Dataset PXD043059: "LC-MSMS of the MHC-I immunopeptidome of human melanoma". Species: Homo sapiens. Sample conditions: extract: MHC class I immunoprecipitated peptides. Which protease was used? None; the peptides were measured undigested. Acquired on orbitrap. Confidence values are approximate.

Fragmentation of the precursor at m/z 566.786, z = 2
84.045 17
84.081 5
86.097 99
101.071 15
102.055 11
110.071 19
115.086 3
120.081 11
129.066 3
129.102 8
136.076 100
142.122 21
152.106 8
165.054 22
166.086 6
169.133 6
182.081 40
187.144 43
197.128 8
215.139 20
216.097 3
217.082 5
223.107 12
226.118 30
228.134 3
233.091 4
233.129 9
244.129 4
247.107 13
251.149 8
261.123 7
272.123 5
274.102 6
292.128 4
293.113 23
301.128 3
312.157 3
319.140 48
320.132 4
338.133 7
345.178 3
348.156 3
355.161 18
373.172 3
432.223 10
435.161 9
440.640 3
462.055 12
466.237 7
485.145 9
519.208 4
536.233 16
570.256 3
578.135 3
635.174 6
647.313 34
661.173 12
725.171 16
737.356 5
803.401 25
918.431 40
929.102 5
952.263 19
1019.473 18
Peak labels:
- y1+ +Y, 182.08
- y2+ +H, 319.14
- y3+ +I, 432.22
- y5+ +SQ, 647.31
- y7+ +GV, 803.40
- y8+ +D, 918.43
- y9+ +T, 1019.47
- b2+ +LT, 215.14
- y2-H2O+, 301.13
- b2-H2O+, 197.13
- b3-H2O+, 312.16
- a2+, 187.14
- internal-SQ, 216.10
- internal-TD, 217.08
- internal-GVS-H2O, 226.12
- internal-GVS, 244.13
- internal-IH, 251.15
- internal-DGV, 272.12
- internal-TDG, 274.10
- internal-TDGV, 373.17
- internal-SQIH, 466.24
- Q-NH3 immonium, 84.05
- L/I immonium, 86.10
- Q immonium, 101.07
- H immonium, 110.07
- Y immonium, 136.08
Best candidate: LTDGVSQIHY
Match probability: 99%
Elemental formula: C50H77N13O17; Monoisotopic mass: 1131.5560 Da; Share of listed intensity explained: 65%; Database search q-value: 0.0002